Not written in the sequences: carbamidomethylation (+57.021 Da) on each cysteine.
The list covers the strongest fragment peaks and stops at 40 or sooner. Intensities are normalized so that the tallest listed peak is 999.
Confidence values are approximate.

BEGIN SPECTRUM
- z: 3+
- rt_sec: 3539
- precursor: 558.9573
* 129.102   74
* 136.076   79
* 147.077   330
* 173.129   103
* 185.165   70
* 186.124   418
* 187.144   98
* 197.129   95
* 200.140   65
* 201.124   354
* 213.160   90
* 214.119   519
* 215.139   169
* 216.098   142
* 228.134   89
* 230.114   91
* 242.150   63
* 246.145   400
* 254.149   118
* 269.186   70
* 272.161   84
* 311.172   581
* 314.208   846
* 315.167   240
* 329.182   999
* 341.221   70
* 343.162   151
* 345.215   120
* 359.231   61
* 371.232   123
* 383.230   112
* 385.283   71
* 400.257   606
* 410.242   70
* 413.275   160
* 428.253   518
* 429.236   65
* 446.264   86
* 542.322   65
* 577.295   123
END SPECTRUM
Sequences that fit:
1. KEIENLEEISTVDR	very low
Measured neutral mass: 1673.850 Da
Assigned peaks:
371.232  b3
577.295  y5

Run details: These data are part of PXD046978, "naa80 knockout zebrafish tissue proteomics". organism=Danio rerio. Sample conditions: material: gut; genotype: wild type. Peptides were generated by digestion with trypsin. MS2 spectra: HCD, acquired on Orbitrap Exploris 480.